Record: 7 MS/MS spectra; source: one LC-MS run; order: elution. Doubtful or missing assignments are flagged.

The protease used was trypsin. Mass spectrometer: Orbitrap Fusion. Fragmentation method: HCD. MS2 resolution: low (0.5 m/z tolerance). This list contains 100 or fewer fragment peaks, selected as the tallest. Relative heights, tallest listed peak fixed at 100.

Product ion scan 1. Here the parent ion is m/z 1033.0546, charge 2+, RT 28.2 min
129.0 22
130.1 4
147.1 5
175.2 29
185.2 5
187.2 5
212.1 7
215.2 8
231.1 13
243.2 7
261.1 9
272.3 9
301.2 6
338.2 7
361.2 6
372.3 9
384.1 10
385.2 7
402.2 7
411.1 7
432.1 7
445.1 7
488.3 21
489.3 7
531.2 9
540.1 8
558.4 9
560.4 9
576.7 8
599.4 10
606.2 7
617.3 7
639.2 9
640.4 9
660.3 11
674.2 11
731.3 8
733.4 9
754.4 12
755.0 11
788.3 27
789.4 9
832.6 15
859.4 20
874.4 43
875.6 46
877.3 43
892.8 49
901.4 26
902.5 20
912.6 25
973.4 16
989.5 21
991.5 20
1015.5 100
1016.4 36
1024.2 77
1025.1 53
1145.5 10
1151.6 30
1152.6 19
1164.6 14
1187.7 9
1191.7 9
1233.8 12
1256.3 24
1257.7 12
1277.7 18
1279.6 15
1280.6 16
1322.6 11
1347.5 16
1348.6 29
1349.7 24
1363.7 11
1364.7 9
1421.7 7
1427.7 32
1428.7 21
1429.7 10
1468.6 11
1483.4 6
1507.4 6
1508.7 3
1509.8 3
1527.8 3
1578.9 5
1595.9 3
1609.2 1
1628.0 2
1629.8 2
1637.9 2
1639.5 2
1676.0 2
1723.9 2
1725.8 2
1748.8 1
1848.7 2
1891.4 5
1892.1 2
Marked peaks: 1024.2 is p-H2O^2; 1151.6 is y10; 175.2 is y1; 788.3 is y7; 901.4 is y8; 488.3 is y4; 1152.6 is y10 iso1; 1277.7 is b11; 1279.6 is y11; 1164.6 is b10; 754.4 is y13^2; 640.4 is y11^2; 558.4 is b5; 789.4 is y7 iso1; 731.3 is y6; 540.1 is b5-H2O; 215.2 is a2; 243.2 is b2; 489.3 is y4 iso1; 411.1 is b4-H2O; 1723.9 is y15
Putative IDs:
* EIVSELDKHIIGQDNAKR - confident, 99%
Theoretical neutral mass: 2064.0964 Da; Observed mass: 2064.095 Da

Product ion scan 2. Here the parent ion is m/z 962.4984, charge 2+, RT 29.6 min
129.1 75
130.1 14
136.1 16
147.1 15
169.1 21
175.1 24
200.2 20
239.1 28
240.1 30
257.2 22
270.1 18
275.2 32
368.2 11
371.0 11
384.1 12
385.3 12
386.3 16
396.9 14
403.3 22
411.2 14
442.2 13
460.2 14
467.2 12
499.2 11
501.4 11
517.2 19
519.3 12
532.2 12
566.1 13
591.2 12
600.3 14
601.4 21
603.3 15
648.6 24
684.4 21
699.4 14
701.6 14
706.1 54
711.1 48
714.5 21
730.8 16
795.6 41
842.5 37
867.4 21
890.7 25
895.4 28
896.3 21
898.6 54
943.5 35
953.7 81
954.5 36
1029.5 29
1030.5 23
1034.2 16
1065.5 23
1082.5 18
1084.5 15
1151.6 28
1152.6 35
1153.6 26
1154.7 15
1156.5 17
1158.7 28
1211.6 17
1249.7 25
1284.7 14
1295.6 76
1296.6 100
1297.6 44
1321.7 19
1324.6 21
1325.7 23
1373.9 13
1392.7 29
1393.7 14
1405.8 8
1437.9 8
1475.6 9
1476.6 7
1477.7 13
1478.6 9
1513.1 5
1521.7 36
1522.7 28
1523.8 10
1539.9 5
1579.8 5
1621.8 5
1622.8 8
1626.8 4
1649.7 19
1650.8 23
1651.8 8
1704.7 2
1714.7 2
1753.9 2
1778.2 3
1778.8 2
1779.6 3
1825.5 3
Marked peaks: 953.7 is p-H2O^2; 129.1 is y1-H2O; 1521.7 is b13; 275.2 is y2; 1029.5 is b9; 1392.7 is b12; 1158.7 is b10; 895.4 is y7; 1522.7 is b13 iso1; 175.1 is a2; 1650.8 is b14 iso1; 1030.5 is b9 iso1; 257.2 is y2-H2O; 403.3 is y3; 601.4 is b5; 714.5 is b6; 1649.7 is b14; 1321.7 is b11; 136.1 is Y immonium; 386.3 is y3-NH3; 147.1 is y1; 603.3 is y5; 460.2 is a4; 1393.7 is b12 iso1; 532.2 is y4; 1621.8 is a14
Putative IDs:
* AMRELLLSDEYAEQKK - confident, 99%
Theoretical neutral mass: 1922.9772 Da; Observed mass: 1922.982 Da

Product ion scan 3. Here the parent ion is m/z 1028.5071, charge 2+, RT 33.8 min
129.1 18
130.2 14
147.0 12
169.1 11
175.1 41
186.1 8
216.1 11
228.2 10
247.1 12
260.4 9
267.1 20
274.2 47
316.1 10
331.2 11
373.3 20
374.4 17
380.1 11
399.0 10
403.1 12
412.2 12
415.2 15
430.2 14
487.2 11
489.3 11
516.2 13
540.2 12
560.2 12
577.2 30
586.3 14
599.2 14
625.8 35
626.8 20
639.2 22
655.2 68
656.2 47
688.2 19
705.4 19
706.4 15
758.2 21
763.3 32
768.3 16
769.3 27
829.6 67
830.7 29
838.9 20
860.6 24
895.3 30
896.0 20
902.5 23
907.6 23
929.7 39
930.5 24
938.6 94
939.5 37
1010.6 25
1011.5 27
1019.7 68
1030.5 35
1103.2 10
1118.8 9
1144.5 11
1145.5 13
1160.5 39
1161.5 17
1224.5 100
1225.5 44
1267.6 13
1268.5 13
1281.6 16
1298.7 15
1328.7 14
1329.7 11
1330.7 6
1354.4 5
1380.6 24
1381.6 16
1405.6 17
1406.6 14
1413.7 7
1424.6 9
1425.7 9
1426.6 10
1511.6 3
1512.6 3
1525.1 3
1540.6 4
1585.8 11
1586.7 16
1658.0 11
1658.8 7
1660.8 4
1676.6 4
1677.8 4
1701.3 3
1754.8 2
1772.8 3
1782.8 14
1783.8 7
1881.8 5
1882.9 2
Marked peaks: 1019.7 is p-H2O^2; 274.2 is y2; 175.1 is y1; 577.2 is b6-H2O; 1011.5 is y8-H2O; 758.2 is b7; 838.9 is y15^2; 267.1 is b2; 1281.6 is y11-NH3; 1298.7 is y11; 1782.8 is b16; 516.2 is y4; 403.1 is y3; 380.1 is b3; 1144.5 is y9; 1783.8 is b16 iso1; 1881.8 is b17; 1540.6 is b14; 1676.6 is y15; 1677.8 is y15 iso1; 1772.8 is y16-NH3; 1882.9 is b17 iso1; 1754.8 is a16
Putative IDs:
* HEIGSAYPGDEVREIEVR - confident, 99%
Theoretical neutral mass: 2055.0021 Da; Observed mass: 2055.000 Da

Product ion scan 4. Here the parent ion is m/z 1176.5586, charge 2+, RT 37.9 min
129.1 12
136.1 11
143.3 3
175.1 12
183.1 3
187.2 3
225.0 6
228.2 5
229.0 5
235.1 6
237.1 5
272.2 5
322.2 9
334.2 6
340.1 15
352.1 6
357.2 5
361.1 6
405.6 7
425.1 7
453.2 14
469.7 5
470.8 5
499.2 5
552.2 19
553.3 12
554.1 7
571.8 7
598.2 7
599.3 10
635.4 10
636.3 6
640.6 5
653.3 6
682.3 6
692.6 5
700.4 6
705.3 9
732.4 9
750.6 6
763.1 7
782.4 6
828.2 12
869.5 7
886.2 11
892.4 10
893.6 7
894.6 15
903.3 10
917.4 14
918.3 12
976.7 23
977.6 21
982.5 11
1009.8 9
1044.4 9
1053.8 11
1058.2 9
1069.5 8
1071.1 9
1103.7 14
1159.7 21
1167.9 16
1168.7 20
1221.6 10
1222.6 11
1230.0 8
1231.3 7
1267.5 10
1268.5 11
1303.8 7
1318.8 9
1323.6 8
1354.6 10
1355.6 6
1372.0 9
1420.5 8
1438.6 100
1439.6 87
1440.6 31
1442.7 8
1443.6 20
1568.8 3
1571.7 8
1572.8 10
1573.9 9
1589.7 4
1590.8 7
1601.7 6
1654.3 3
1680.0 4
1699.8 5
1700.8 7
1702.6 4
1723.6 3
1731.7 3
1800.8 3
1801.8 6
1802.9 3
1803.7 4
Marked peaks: 552.2 is b5; 340.1 is b3; 453.2 is b4; 175.1 is y1; 828.2 is y7-NH3; 136.1 is Y immonium; 1267.5 is y10-NH3; 892.4 is b8-H2O; 635.4 is b6-H2O; 1354.6 is y11-NH3; 1572.8 is y13 iso1; 322.2 is b3-H2O; 732.4 is y6; 1442.7 is y12; 1571.7 is y13; 425.1 is a4; 893.6 is b8-H2O iso1; 1700.8 is y14 iso1; 361.1 is y3; 653.3 is b6; 1355.6 is y11-NH3 iso1; 225.0 is b2; 1699.8 is y14; 1731.7 is b15-NH3; 1800.8 is y15
Putative IDs:
* HSDLVTKEASFEYLQNEGER - confident, 99%
Theoretical neutral mass: 2351.1030 Da; From protein: Acetyl-CoA carboxylase 1 (Acaca, Q5SWU9); Species: Mus musculus; Observed mass: 2351.103 Da

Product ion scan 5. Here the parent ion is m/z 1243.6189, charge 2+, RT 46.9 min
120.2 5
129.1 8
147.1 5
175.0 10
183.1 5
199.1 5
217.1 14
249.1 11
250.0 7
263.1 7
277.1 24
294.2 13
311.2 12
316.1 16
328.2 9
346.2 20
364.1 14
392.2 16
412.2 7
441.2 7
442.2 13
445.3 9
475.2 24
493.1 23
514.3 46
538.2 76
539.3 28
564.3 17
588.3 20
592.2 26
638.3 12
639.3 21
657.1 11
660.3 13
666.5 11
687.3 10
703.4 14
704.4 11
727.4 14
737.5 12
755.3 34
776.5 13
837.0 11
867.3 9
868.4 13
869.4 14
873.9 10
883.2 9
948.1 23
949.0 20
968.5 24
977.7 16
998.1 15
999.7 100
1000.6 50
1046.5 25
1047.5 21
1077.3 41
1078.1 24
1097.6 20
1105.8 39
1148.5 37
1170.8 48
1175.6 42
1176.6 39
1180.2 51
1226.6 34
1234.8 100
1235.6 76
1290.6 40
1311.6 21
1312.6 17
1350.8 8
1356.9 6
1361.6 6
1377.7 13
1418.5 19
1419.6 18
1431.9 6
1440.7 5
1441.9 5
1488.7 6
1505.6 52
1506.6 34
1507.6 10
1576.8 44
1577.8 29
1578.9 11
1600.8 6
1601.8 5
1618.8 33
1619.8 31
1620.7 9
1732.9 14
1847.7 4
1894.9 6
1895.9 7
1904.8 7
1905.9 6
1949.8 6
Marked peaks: 1234.8 is p-H2O^2; 1235.6 is p-NH3^2; 538.2 is y4; 1505.6 is y13; 1170.8 is b20^2; 1175.6 is y10; 1290.6 is y11; 1176.6 is y10 iso1; 1105.8 is y19^2; 1506.6 is y13 iso1; 755.3 is b6; 1618.8 is y14; 1619.8 is y14 iso1; 539.3 is y4 iso1; 592.2 is b5; 1046.5 is y9; 277.1 is b2 or y2-NH3; 475.2 is b4-H2O; 493.1 is b4; 948.1 is y16^2; 1047.5 is y9 iso1; 639.3 is y5; 1311.6 is b11; 346.2 is b3-H2O; 588.3 is y10^2; 1418.5 is y12; 1419.6 is y12 iso1; 564.3 is a5; 1312.6 is b11 iso1; 364.1 is b3; 294.2 is y2; 868.4 is b7; 776.5 is y6; 249.1 is a2; 129.1 is y1-H2O; 441.2 is y3; 1895.9 is y16 iso1; 1488.7 is y13-NH3; 1600.8 is y14-H2O; 1894.9 is y16; 1440.7 is b12; 147.1 is y1; 1847.7 is b16
Putative IDs:
* FESEVYILSKDEGGRHTPFFK - confident, 99%
Theoretical neutral mass: 2485.2278 Da; Observed mass: 2485.223 Da

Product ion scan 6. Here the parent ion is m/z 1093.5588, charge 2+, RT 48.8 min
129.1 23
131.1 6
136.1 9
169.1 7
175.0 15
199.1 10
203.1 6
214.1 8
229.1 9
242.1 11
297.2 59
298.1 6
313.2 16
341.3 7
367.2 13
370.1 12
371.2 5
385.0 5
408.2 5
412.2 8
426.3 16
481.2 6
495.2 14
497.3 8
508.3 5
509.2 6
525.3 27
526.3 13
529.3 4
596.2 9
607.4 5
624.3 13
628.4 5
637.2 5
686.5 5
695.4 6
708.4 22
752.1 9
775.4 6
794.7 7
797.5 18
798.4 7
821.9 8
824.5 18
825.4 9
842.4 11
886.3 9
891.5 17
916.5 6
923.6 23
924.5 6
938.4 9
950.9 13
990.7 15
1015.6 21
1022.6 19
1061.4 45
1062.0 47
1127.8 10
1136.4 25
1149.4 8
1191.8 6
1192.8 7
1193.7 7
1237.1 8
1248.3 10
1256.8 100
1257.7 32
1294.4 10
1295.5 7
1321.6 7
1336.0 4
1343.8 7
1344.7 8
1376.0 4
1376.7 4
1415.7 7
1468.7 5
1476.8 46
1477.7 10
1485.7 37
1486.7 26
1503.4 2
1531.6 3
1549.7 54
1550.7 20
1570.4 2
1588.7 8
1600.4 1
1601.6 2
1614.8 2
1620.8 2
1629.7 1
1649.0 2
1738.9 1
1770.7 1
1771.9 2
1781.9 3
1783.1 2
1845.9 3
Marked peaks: 1549.7 is y14; 923.6 is y17^2; 1550.7 is y14 iso1; 1022.6 is y19^2; 313.2 is a4; 175.0 is y1; 136.1 is Y immonium; 886.3 is b17^2; 229.1 is y2-NH3; 938.4 is y8; 1149.4 is y10-H2O; 1321.6 is y12; 481.2 is a6; 509.2 is b6; 637.2 is b7; 628.4 is y6; 529.3 is y5; 1845.9 is y17; 1771.9 is b17 iso1; 1770.7 is b17
Putative IDs:
* AAPTPAKPMGPNDYM[+15.9949]VIGLAR - leaning, 75%
* AAPTPAKPM[+15.9949]GPNDYMVIGLAR - doubtful, 15%
Observed mass: 2185.103 Da

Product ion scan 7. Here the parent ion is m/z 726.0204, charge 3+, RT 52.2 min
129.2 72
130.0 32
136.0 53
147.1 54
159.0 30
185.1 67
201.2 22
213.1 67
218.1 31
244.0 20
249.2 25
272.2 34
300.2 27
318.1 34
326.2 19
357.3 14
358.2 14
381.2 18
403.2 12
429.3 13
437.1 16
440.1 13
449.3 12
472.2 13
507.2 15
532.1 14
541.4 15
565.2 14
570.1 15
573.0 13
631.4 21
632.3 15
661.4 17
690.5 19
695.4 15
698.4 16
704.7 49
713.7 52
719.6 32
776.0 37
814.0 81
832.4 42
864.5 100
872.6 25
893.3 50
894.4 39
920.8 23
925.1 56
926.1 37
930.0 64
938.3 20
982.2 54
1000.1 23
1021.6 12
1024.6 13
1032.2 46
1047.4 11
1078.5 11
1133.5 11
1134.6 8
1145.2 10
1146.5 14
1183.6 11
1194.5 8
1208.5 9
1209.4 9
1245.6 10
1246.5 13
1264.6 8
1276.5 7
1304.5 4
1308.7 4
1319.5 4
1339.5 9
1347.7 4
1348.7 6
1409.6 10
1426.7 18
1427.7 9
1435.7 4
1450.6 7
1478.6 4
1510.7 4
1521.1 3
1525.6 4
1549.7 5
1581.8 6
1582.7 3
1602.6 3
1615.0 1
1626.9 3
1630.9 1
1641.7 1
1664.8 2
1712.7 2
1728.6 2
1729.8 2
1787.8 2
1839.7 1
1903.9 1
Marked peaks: 864.5 is y16^2; 814.0 is y15^2; 129.2 is y1-H2O; 930.0 is y17^2; 147.1 is y1; 136.0 is Y immonium; 713.7 is y13^2; 1032.2 is y19^2; 318.1 is b3; 218.1 is y2; 300.2 is b3-H2O; 201.2 is y2-NH3; 326.2 is b6^2; 381.2 is y3; 1426.7 is y13; 661.4 is y12-H2O^2; 532.1 is b5-H2O; 565.2 is y5; 449.3 is b4; 1183.6 is y10; 1427.7 is y13 iso1; 1339.5 is y12; 1264.6 is y11-H2O; 1525.6 is y14; 1478.6 is b14-H2O; 1626.9 is y15
Putative IDs:
* LGM[+15.9949]MTTVSGVEMSRDLAYAK - confident, 98%
Theoretical neutral mass: 2175.0374 Da; Observed mass: 2175.039 Da